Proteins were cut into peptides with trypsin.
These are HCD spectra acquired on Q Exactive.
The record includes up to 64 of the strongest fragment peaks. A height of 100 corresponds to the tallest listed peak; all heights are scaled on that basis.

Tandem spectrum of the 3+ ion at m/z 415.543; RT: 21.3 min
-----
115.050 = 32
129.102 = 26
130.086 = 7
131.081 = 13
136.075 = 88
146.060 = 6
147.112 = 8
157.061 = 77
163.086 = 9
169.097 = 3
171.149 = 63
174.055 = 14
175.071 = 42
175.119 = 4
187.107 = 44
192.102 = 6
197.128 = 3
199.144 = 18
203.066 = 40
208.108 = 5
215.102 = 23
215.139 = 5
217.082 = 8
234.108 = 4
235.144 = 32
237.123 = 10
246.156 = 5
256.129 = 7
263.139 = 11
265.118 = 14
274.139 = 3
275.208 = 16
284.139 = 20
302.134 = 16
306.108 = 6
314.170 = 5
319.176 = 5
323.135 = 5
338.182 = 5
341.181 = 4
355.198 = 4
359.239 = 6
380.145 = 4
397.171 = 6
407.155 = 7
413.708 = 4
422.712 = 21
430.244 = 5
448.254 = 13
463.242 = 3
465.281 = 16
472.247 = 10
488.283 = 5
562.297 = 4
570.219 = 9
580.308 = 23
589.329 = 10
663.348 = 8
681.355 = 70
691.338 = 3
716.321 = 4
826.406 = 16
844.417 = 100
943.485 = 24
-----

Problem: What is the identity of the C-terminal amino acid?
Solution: Lysine (K).

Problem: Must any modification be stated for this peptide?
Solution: Reportable modification: yes; oxidation to kynurenine on W8.

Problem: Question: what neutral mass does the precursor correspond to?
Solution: From (m/z − 1.00728) × 3 we get 1243.607 Da.

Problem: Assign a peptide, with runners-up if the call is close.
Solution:
1. SDVVYTDW[+3.9949]KK | fairly high

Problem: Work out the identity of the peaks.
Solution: y1-H2O (129.10) | y1-NH3 (130.09) | imm. Y (136.08) | y1 (147.11) | internal VV-CO (171.15) | a2 (175.07) | internal DV-CO (187.11) | internal VV (199.14) | b2 (203.07) | internal DV (215.10) | internal TD (217.08) | internal VY-CO (235.14) | internal YT-CO (237.12) | internal VY (263.14) | internal YT (265.12) | a3 (274.14) | y2 (275.21) | b3 (302.13) | internal DW[+3.9949] (306.11) | internal DVV (314.17) | internal W[+3.9949]K (319.18) | y5++ (341.18) | internal YTD (380.15) | internal TDW[+3.9949] (407.16) | y6-H2O++ (413.71) | y6++ (422.71) | y3-NH3 (448.25) | y7-H2O++ (463.24) | y3 (465.28) | y7++ (472.25) | y4-H2O (562.30) | internal YTDW[+3.9949] (570.22) | y4 (580.31) | y5-H2O (663.35) | y5 (681.36) | y6-H2O (826.41) | y6 (844.42) | y7 (943.49)

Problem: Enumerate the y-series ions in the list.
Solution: y1, y2, y3, y4, y5, y6 and y7.

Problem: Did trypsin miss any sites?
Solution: The peptide has 1, after K9.

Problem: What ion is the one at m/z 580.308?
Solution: Assignment for m/z 580.308: y4, i.e. the last 4 residues (DWKK), charge 1+.